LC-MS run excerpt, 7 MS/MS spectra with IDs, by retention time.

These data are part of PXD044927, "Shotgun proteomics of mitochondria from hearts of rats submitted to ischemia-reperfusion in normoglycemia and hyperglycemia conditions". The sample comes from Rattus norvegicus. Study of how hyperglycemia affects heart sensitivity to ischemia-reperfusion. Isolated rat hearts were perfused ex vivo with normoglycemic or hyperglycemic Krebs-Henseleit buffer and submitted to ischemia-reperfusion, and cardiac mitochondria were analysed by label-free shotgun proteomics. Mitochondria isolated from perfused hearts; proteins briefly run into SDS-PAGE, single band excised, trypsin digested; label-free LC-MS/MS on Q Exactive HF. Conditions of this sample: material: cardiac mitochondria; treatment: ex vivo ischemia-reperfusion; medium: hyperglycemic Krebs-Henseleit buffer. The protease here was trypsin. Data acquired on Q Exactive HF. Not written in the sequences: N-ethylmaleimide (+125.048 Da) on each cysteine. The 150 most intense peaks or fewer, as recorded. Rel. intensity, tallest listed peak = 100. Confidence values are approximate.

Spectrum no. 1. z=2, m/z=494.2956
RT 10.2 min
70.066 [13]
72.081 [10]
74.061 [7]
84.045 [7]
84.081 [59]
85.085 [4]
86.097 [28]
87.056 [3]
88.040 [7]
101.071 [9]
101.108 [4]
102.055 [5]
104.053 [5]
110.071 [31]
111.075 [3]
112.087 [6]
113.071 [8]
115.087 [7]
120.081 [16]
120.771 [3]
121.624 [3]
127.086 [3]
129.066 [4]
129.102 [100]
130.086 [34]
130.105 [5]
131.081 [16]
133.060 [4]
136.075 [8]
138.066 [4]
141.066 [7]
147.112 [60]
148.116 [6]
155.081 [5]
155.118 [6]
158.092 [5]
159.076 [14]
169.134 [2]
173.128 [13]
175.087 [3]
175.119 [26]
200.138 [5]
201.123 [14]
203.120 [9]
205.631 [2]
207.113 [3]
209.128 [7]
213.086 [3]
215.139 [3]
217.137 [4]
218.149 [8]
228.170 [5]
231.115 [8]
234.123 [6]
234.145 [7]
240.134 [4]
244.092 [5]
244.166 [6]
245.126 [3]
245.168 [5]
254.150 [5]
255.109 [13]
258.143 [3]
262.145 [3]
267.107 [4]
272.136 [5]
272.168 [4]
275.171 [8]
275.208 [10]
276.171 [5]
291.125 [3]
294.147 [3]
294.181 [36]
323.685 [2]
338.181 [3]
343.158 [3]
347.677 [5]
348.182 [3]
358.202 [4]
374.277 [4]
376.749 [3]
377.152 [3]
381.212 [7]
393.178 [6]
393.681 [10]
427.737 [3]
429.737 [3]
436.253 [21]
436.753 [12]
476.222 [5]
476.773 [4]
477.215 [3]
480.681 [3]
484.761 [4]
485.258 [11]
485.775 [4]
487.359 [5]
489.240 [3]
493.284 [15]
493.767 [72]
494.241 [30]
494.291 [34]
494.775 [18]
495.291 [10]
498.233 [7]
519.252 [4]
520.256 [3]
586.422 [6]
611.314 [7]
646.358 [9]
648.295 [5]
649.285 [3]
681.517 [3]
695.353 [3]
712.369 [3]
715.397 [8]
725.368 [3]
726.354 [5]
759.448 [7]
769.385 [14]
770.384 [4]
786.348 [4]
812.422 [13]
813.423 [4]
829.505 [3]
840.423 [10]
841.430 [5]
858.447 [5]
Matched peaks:
| m/z | ion |
|---|---|
| 147.11 | y1 |
| 275.21 | y2 |
| 374.28 | y3 |
| 487.36 | y4 |
| 586.42 | y5 |
| 829.51 | y7 |
| 159.08 | b2 |
| 129.10 | y1-H2O |
| 130.09 | y1-NH3 |
| 141.07 | b2-H2O |
| 131.08 | a2 |
| 485.78 | precursor-NH3++ |
| 494.29 | precursor++ |
| 343.16 | int DQV |
| 72.08 | V immonium |
| 74.06 | T immonium |
| 84.05 | Q-NH3 immonium |
| 84.08 | K-NH3 immonium |
| 86.10 | L/I immonium |
| 88.04 | D immonium |
| 101.07 | Q immonium |
| 101.11 | K immonium |
| 85.09 | K-NH3 immonium 13C |
| 130.11 | y1-H2O 13C |
| 148.12 | y1 13C |
Peptide candidates:
1) GTDQVLVKK (prob. 0.99)

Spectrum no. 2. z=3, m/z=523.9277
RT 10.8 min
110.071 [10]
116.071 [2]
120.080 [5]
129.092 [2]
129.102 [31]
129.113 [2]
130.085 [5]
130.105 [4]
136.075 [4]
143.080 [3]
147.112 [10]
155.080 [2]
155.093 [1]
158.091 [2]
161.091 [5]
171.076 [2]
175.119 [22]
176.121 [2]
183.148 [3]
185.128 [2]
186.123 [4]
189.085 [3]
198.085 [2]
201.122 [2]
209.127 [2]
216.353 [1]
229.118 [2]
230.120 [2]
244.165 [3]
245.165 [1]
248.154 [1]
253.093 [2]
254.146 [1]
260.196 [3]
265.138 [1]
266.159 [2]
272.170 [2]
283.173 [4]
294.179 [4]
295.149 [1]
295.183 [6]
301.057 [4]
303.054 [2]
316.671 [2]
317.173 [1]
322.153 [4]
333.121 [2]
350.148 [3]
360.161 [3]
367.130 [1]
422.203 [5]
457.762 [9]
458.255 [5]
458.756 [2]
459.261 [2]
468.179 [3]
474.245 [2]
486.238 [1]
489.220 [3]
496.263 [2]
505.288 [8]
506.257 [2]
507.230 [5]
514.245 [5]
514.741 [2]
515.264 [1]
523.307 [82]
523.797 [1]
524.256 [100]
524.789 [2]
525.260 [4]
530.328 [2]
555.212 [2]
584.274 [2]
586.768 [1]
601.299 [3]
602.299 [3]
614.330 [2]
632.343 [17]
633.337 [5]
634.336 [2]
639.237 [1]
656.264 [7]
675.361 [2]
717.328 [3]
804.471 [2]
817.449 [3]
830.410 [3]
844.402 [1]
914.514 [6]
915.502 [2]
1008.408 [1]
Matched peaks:
| m/z | ion |
|---|---|
| 147.11 | y1 |
| 422.20 | y4 |
| 632.34 | y6 |
| 316.67 | y6++ |
| 817.45 | y8 |
| 914.51 | y9 |
| 457.76 | y9++ |
| 515.26 | y10++ |
| 189.09 | b2 |
| 656.26 | b6 |
| 129.10 | y1-H2O |
| 130.09 | y1-NH3 |
| 614.33 | y6-H2O |
| 506.26 | y10-H2O++ |
| 171.08 | b2-H2O |
| 639.24 | b6-NH3 |
| 161.09 | a2 |
| 283.17 | int PGK |
| 468.18 | int TNHD |
| 486.24 | int PLSGM |
| 110.07 | H immonium |
| 130.11 | y1-H2O 13C |
| 317.17 | y6++ 13C |
Peptide candidates:
1) TSTNHDPGKPLSGMK (prob. 0.99)

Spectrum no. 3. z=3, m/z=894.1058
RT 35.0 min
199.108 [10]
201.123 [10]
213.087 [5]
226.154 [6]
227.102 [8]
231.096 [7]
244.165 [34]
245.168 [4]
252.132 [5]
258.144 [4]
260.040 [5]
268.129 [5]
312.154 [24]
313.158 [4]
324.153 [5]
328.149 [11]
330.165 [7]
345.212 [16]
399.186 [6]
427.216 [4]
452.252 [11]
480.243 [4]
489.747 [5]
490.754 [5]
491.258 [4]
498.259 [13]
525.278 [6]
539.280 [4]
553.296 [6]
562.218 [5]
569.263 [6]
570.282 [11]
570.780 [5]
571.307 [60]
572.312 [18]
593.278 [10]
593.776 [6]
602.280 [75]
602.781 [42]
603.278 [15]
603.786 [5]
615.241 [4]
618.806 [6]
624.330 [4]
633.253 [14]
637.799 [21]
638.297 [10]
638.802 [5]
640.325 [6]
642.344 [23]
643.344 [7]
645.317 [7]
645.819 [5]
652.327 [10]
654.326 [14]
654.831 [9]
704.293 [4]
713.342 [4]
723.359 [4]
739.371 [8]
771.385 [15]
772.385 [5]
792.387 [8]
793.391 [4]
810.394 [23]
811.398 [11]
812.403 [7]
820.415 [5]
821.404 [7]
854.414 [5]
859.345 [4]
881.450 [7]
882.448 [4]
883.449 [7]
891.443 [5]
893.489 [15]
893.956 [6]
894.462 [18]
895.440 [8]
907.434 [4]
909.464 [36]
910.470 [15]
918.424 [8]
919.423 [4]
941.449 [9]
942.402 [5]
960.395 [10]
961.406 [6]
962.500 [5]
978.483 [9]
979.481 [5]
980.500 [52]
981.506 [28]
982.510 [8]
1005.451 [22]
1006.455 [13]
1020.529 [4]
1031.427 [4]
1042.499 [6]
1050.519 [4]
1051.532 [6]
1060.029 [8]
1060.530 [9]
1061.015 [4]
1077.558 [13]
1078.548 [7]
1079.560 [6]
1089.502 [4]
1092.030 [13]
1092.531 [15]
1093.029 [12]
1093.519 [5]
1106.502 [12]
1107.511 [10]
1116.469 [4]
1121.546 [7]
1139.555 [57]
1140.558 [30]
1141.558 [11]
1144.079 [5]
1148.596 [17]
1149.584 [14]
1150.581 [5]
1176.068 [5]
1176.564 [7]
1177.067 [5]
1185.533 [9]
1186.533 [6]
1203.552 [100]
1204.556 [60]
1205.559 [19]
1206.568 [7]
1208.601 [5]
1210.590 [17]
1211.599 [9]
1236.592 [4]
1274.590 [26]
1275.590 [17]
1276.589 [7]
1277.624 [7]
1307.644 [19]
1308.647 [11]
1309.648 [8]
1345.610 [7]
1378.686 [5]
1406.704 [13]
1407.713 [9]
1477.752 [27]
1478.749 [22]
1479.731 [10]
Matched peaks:
| m/z | ion |
|---|---|
| 244.17 | y2 |
| 345.21 | y3 |
| 571.31 | y5 |
| 642.34 | y6 |
| 771.39 | y7 |
| 918.42 | y8 |
| 1005.45 | y9 |
| 1106.50 | y10 |
| 1203.55 | y11 |
| 602.28 | y11++ |
| 1274.59 | y12 |
| 637.80 | y12++ |
| 1092.03 | y21++ |
| 1176.07 | y23++ |
| 201.12 | b2 |
| 330.17 | b3 |
| 427.22 | b4 |
| 498.26 | b5 |
| 821.40 | b8 |
| 1020.53 | b10 |
| 1149.58 | b11 |
| 618.81 | b12++ |
| 1307.64 | b13 |
| 654.33 | b13++ |
| 1406.70 | b14 |
| 1477.75 | b15 |
| 739.37 | b15++ |
| 226.15 | y2-H2O |
| 553.30 | y5-H2O |
| 624.33 | y6-H2O |
| 941.45 | y9-CH4SO |
| 1042.50 | y10-CH4SO |
| 1139.56 | y11-CH4SO |
| 1185.53 | y11-H2O |
| 570.28 | y11-CH4SO++ |
| 593.28 | y11-H2O++ |
| 1210.59 | y12-CH4SO |
| 1060.03 | y21-CH4SO++ |
| 1144.08 | y23-CH4SO++ |
| 312.15 | b3-H2O |
| 480.24 | b5-H2O |
| 645.32 | b13-H2O++ |
| 199.11 | int PT |
| 213.09 | int TE-H2O |
| 227.10 | int EP |
| 231.10 | int TE |
| 258.14 | int EK |
| 324.15 | int PPE |
| 328.15 | int TEP |
| 399.19 | int TEPA |
| 452.25 | int PPEK |
| 562.22 | int PTSM(ox)E |
| 633.25 | int PTSM(ox)EA |
| 652.33 | int PPEKAE |
| 245.17 | y2 13C |
| 313.16 | b3-H2O 13C |
| 570.78 | y11-CH4SO++ 13C |
| 572.31 | y5 13C |
| 593.78 | y11-H2O++ 13C |
| 602.78 | y11++ 13C |
| 603.28 | y11++ 13C2 |
| 638.30 | y12++ 13C |
| 638.80 | y12++ 13C2 |
| 643.34 | y6 13C |
| 645.82 | b13-H2O++ 13C |
| 654.83 | b13++ 13C |
| 772.39 | y7 13C |
| 919.42 | y8 13C |
| 1006.46 | y9 13C |
| 1060.53 | y21-CH4SO++ 13C |
| 1092.53 | y21++ 13C |
| 1093.03 | y21++ 13C2 |
| 1107.51 | y10 13C |
| 1140.56 | y11-CH4SO 13C |
| 1141.56 | y11-CH4SO 13C2 |
| 1150.58 | b11 13C |
| 1176.56 | y23++ 13C |
| 1177.07 | y23++ 13C2 |
| 1186.53 | y11-H2O 13C |
| 1204.56 | y11 13C |
| 1205.56 | y11 13C2 |
| 1206.57 | y11 13C3 |
| 1211.60 | y12-CH4SO 13C |
| 1275.59 | y12 13C |
| 1276.59 | y12 13C2 |
| 1308.65 | b13 13C |
| 1309.65 | b13 13C2 |
| 1407.71 | b14 13C |
| 1478.75 | b15 13C |
Peptide candidates:
1) VTEPAPPEKAESAVAPTSM(ox)EAPETPK (prob. 0.99)

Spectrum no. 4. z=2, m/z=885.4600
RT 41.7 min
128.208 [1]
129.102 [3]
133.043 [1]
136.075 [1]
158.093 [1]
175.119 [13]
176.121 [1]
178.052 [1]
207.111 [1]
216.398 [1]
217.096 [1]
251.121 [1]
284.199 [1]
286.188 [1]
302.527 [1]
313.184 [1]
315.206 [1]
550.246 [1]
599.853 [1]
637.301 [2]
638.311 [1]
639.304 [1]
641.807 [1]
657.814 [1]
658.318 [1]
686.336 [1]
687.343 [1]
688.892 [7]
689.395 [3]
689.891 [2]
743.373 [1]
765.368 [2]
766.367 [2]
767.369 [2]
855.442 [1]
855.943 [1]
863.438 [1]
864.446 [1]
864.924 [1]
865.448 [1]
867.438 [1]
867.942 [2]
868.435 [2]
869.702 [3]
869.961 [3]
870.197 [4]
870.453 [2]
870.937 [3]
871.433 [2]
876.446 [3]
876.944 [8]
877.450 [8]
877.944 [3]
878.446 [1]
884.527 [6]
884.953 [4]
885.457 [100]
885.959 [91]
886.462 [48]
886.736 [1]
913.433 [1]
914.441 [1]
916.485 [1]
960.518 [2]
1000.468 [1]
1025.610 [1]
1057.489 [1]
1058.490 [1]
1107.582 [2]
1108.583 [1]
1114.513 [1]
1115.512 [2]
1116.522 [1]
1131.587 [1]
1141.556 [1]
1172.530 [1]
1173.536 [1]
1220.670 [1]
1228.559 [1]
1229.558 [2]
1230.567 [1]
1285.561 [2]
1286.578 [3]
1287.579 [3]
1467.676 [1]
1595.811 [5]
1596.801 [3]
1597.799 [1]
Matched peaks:
| m/z | ion |
|---|---|
| 175.12 | y1 |
| 960.52 | y9 |
| 1107.58 | y10 |
| 1220.67 | y11 |
| 688.89 | y12++ |
| 550.25 | b4 |
| 1467.68 | b13 |
| 1595.81 | b14 |
| 158.09 | y1-NH3 |
| 286.19 | y2-NH3 |
| 251.12 | a2 |
| 876.45 | precursor-H2O++ |
| 876.94 | precursor-NH3++ |
| 885.46 | precursor++ |
| 176.12 | y1 13C |
| 689.40 | y12++ 13C |
| 689.89 | y12++ 13C2 |
| 877.45 | precursor-NH3++ 13C |
| 885.96 | precursor++ 13C |
| 886.46 | precursor++ 13C2 |
| 1108.58 | y10 13C |
| 1596.80 | b14 13C |
| 1597.80 | b14 13C2 |
Peptide candidates:
1) MFDRIFGQANTSVKR (prob. 0.90)

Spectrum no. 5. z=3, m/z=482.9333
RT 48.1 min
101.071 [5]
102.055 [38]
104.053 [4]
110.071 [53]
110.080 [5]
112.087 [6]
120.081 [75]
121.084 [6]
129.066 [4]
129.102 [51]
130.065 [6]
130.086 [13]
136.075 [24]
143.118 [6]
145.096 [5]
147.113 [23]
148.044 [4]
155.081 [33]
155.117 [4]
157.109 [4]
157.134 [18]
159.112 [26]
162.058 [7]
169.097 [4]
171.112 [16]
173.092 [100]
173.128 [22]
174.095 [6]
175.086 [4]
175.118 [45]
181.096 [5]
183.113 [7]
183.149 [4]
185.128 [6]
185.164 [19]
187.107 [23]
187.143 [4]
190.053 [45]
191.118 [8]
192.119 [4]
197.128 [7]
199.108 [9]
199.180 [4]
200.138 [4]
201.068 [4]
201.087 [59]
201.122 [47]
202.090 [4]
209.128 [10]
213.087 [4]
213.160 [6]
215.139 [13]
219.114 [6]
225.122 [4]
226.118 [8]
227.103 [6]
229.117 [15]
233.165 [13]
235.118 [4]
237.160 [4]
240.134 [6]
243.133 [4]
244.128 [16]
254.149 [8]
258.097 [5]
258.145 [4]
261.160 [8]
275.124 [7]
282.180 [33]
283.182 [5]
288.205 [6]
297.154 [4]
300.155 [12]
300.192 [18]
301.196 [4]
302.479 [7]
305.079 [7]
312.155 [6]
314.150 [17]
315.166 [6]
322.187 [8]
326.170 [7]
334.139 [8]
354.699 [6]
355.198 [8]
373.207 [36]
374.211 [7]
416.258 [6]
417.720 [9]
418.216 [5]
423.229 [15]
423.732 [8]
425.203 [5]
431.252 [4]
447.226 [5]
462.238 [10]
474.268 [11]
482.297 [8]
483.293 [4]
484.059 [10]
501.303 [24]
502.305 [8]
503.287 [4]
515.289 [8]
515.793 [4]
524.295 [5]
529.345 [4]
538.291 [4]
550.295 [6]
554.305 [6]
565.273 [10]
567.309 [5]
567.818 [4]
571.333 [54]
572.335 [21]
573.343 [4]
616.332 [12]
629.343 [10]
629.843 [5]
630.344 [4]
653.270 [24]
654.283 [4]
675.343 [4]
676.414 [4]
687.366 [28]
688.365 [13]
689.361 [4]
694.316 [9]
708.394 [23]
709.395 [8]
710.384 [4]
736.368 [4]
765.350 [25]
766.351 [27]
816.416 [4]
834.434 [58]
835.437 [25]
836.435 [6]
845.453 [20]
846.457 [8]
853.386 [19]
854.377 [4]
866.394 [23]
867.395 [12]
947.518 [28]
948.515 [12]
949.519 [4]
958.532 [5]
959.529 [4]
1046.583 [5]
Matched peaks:
| m/z | ion |
|---|---|
| 147.11 | y1 |
| 373.21 | y3 |
| 187.11 | y3++ |
| 501.30 | y4 |
| 616.33 | y5 |
| 687.37 | y6 |
| 834.43 | y7 |
| 417.72 | y7++ |
| 947.52 | y8 |
| 474.27 | y8++ |
| 1046.58 | y9 |
| 567.31 | y10++ |
| 201.09 | b2 |
| 129.10 | y1-H2O |
| 130.09 | y1-NH3 |
| 258.15 | y2-H2O |
| 130.07 | y2-NH3++ |
| 355.20 | y3-H2O |
| 483.29 | y4-H2O |
| 300.16 | y5-NH3++ |
| 816.42 | y7-H2O |
| 515.29 | y9-NH3++ |
| 173.09 | a2 |
| 282.18 | int LSV-H2O |
| 300.19 | int LSV |
| 315.17 | int ADK |
| 334.14 | int FAD |
| 447.23 | int IFAD |
| 102.06 | E immonium |
| 120.08 | F immonium |
| 121.08 | F immonium 13C |
| 174.10 | a2 13C |
| 202.09 | b2 13C |
| 283.18 | int LSV-H2O 13C |
| 301.20 | int LSV 13C |
| 374.21 | y3 13C |
| 502.31 | y4 13C |
| 515.79 | y9-NH3++ 13C |
| 688.37 | y6 13C |
| 835.44 | y7 13C |
| 836.44 | y7 13C2 |
| 948.52 | y8 13C |
| 949.52 | y8 13C2 |
Peptide candidates:
1) AELSVIFADKPEK (prob. 0.99)

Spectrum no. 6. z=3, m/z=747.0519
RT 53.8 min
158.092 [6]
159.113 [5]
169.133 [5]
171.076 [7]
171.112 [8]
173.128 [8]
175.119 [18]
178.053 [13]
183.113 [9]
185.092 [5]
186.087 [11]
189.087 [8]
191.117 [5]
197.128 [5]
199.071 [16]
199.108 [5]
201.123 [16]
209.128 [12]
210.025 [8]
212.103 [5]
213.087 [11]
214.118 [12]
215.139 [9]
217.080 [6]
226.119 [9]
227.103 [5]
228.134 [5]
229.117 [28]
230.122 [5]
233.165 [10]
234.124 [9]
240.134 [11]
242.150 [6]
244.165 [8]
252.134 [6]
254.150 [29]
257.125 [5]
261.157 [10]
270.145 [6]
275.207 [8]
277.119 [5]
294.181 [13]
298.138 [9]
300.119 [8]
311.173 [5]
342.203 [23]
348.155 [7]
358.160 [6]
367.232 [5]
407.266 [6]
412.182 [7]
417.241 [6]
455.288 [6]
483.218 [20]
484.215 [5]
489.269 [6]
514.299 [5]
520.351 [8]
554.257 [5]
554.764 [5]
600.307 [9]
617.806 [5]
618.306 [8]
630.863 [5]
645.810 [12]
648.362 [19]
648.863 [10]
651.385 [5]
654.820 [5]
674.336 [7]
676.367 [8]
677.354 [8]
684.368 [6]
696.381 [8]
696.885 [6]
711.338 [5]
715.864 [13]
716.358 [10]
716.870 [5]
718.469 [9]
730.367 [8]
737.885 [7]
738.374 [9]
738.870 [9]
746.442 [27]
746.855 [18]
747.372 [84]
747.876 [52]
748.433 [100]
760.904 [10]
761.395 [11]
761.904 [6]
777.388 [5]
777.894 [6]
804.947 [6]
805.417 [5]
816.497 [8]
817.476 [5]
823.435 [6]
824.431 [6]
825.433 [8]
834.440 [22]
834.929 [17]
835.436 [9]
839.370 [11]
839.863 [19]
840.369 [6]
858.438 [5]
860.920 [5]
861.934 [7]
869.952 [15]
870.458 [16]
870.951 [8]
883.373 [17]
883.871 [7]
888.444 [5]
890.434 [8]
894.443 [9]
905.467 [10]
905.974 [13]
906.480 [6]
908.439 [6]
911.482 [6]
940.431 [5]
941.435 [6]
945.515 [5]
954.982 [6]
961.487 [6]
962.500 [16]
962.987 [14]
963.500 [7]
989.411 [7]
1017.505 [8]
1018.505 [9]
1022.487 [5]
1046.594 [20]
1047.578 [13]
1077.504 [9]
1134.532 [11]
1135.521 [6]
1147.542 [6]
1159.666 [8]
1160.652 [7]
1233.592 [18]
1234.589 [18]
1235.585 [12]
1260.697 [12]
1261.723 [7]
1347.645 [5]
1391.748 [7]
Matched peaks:
| m/z | ion |
|---|---|
| 275.21 | y2 |
| 816.50 | y7 |
| 1046.59 | y9 |
| 1159.67 | y10 |
| 1260.70 | y11 |
| 630.86 | y11++ |
| 1391.75 | y12 |
| 696.38 | y12++ |
| 760.90 | y13++ |
| 834.44 | y14++ |
| 869.95 | y15++ |
| 905.47 | y16++ |
| 962.50 | y17++ |
| 217.08 | b2 |
| 825.43 | y14-H2O++ |
| 199.07 | b2-H2O |
| 298.14 | b3-H2O |
| 412.18 | b4-H2O |
| 483.22 | b5-H2O |
| 554.26 | b6-H2O |
| 189.09 | a2 |
| 257.13 | int NAA |
| 348.16 | int AFE |
| 696.89 | y12++ 13C |
| 870.46 | y15++ 13C |
| 905.97 | y16++ 13C |
| 906.48 | y16++ 13C2 |
Peptide candidates:
1) ESVNAAFEMTLTEGNKLEKK (prob. 0.90)
Probably mixed in: LDETGNLM(ox)ISEGHFASETIR (3+, m/z 746.02): y1 175.12, b2 229.12, b3 358.16, y7 823.44, y9 1017.51, y11 1233.59

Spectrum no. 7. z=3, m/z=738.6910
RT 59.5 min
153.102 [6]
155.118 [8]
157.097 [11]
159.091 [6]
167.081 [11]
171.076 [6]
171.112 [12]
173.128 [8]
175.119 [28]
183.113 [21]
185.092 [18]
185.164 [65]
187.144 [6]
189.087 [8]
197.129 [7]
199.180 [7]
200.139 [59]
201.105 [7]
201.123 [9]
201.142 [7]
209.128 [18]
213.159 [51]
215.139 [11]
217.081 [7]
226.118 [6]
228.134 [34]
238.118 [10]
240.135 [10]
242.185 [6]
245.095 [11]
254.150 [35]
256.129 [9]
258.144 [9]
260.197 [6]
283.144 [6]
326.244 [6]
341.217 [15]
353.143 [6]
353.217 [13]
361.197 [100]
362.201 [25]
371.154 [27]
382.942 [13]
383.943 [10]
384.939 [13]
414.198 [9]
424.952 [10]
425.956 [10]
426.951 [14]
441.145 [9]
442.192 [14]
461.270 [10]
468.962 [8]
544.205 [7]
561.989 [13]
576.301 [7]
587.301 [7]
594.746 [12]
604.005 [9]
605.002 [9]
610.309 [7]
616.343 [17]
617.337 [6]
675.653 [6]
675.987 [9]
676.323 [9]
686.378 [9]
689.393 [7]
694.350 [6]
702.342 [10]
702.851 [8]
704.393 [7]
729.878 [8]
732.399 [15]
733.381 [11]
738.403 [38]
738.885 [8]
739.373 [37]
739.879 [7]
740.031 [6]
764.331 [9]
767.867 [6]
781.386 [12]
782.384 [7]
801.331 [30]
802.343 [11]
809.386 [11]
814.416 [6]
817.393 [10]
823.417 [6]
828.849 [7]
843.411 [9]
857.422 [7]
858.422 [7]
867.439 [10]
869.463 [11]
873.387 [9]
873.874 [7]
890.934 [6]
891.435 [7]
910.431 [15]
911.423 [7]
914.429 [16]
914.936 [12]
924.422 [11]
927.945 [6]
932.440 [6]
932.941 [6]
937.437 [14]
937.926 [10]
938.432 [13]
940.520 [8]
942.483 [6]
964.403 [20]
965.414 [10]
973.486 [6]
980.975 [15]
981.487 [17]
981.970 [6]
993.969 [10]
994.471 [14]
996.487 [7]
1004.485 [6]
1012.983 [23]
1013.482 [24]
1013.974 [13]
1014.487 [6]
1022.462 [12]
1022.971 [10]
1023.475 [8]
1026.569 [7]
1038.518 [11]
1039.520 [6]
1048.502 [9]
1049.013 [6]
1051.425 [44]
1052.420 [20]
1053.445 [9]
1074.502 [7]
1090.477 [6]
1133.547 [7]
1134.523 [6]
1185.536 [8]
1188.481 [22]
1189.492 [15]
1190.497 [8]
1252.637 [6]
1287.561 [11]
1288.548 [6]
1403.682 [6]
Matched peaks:
| m/z | ion |
|---|---|
| 175.12 | y1 |
| 361.20 | y2 |
| 801.33 | y5 |
| 964.40 | y6 |
| 1051.43 | y7 |
| 1188.48 | y8 |
| 594.75 | y8++ |
| 1287.56 | y9 |
| 873.39 | y13++ |
| 937.44 | y14++ |
| 993.97 | y15++ |
| 228.13 | b2 |
| 341.22 | b3 |
| 814.42 | b7 |
| 1026.57 | b9 |
| 200.14 | a2 |
| 441.15 | int PCD |
| 159.09 | W immonium |
| 201.14 | a2 13C |
| 362.20 | y2 13C |
| 965.41 | y6 13C |
| 994.47 | y15++ 13C |
| 1052.42 | y7 13C |
| 1189.49 | y8 13C |
| 1190.50 | y8 13C2 |
Peptide candidates:
1) NLLKEESIVHSYPCDWR (prob. 0.99)